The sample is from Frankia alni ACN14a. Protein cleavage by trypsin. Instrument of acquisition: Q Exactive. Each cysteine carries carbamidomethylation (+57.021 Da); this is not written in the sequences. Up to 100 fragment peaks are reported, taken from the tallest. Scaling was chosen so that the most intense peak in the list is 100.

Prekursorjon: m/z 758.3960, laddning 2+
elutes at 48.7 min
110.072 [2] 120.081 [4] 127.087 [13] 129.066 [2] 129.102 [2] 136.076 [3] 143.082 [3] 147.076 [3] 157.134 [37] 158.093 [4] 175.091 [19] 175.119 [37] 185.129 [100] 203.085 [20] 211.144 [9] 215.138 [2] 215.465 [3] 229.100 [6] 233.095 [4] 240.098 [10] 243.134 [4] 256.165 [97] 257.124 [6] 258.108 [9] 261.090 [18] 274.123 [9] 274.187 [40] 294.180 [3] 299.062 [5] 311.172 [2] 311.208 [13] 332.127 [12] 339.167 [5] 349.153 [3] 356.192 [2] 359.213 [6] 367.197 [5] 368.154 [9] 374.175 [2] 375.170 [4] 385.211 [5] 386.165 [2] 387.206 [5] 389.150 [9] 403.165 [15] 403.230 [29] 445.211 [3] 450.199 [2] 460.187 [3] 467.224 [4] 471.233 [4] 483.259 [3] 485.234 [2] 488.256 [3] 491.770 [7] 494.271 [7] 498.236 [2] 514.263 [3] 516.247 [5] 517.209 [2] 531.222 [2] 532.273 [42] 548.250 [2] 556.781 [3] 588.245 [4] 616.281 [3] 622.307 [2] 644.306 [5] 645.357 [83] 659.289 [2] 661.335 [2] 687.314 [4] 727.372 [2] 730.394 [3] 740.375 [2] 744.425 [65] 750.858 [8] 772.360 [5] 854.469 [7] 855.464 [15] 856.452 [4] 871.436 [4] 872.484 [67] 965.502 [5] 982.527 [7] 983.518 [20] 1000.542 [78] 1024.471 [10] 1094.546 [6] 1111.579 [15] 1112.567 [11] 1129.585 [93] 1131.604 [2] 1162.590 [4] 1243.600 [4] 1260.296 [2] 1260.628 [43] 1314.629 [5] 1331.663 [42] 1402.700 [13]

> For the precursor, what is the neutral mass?
Take the m/z, subtract 1.00728, multiply what remains by 2, and you get 1514.777 Da.

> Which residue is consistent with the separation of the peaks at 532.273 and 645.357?
Gap 113.084: leucine or isoleucine (L/I), residue mass 113.084.

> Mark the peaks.
143.082  int(AA)
157.134  a2
158.093  y1-NH3
175.091  int(AM-CO)
175.119  y1
185.129  b2
203.085  int(AM)
215.138  int(LE-CO)
233.095  int(ME-CO)
240.098  int(EQ-H2O)
243.134  int(LE)
256.165  b3
257.124  int(QQ)
258.108  int(EQ)
261.090  int(ME)
274.123  int(AAM)
274.187  y2
332.127  int(AME)
356.192  int(QQV)
359.213  a4
368.154  int(EQQ-H2O)
386.165  int(EQQ)
387.206  b4
389.150  int(MEQ)
403.165  int(AAME)
403.230  y3
460.187  int(AMEQ)
485.234  int(EQQV)
488.256  a5
491.770  y8-H2O^2
498.236  b5-H2O
514.263  y4-H2O
516.247  b5
517.209  int(MEQQ)
532.273  y4
556.781  y9-NH3^2
622.307  y10-NH3^2
644.306  b6
645.357  y5
744.425  y6
772.360  b7
854.469  y7-H2O
855.464  y7-NH3
871.436  b8
872.484  y7
982.527  y8-H2O
983.518  y8-NH3
1000.542  y8
1111.579  y9-H2O
1112.567  y9-NH3
1129.585  y9
1243.600  y10-NH3
1260.628  y10
1314.629  y11-NH3
1331.663  y11
1402.700  y12

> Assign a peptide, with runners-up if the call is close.
IAAMEQQVLEEVR (99%)

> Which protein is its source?
Putative 4-hydroxy-4-methyl-2-oxoglutarate aldolase (FRAAL4659, Q0RGT5), residues 180 to 192.